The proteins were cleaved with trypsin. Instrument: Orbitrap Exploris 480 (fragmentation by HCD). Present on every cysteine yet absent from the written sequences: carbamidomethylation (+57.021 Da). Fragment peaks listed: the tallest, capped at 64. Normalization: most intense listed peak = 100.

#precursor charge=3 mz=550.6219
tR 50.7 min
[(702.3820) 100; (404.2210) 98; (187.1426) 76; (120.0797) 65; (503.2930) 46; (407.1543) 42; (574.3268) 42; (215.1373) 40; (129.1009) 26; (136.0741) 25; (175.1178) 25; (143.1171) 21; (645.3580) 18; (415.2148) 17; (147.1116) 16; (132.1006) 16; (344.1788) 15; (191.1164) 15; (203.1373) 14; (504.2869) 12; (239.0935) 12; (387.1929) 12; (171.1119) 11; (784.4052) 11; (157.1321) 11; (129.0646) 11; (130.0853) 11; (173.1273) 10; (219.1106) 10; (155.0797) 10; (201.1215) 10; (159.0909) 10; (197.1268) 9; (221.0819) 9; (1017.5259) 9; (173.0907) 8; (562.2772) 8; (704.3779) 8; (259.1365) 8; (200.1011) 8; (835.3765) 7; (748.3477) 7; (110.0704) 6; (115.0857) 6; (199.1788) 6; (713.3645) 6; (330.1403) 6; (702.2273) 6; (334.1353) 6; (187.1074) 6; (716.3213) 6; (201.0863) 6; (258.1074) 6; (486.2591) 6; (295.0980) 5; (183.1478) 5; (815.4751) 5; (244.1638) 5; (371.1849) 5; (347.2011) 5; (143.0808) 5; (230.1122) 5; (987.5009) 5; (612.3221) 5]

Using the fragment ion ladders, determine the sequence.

The precursor at m/z 550.6219 with charge 3+ has a neutral mass of 1648.844 Da.

Stepping through the y ions from the C-terminus, beginning from water plus a proton (19.018):
y1 175.1178: +156.1000 = R
y3 347.2011: +172.0833 = a mass that would fit A + T
y4 404.2210: +57.0199 = G
y5 503.2930: +99.0720 = V
y6 574.3268: +71.0338 = A
y7 645.3580: +71.0312 = A
y8 702.3820: +57.0240 = G
y9 815.4751: +113.0931 = L/I
y11 1017.5259: +202.0508 = a mass that would fit D + S
What is left from the last y ion to MH+: 632.33 = an unread stretch

b series | from N-terminus | start H+ (1.007):
b2 215.1373: +214.1300 = a mass that would fit L/I + T
b3 344.1788: +129.0415 = E
b4 415.2148: +71.0360 = A
b5 562.2772: +147.0624 = F
b 748.3477: +186.0705 = a mass that would fit W, or A + D, or E + G
b 835.3765: +87.0288 = S

The complement of y 1017.5259 lies 71.06 from b 562.2772: A
The complement of y 1017.5259 lies 115.02 from b 748.3477: D

Together the steps give [214.1300]EAFADSLGAAVG[172.0833]R, with each open stretch written as its mass. I and L are not distinguished.

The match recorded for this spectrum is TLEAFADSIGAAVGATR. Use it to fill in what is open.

- TL: calculated 214.132, observed 214.1300
- AT: calculated 172.085, observed 172.0833
Whole peptide: calculated 1648.842 Da, measured 1648.844.

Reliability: 99%
Ions assigned:
115.0857 → internal AA-CO
120.0797 → F immonium
129.0646 → internal GA
143.0808 → internal AA
143.1171 → internal IG-CO
155.0797 → internal AT-H2O
171.1119 → internal IG
173.0907 → internal AT
173.1273 → internal SI-CO
175.1178 → y1
187.1426 → a2
191.1164 → internal AF-CO
197.1268 → b2-H2O
200.1011 → internal GAA
201.0863 → internal EA
201.1215 → internal SI
215.1373 → b2
219.1106 → internal AF
230.1122 → internal GAT
259.1365 → y2-NH3
334.1353 → internal FAD
344.1788 → b3
347.2011 → y3
387.1929 → y4-NH3
404.2210 → y4
415.2148 → b4
486.2591 → y5-NH3
503.2930 → y5
562.2772 → b5
574.3268 → y6
645.3580 → y7
702.3820 → y8
748.3477 → b7
815.4751 → y9
835.3765 → b8
1017.5259 → y11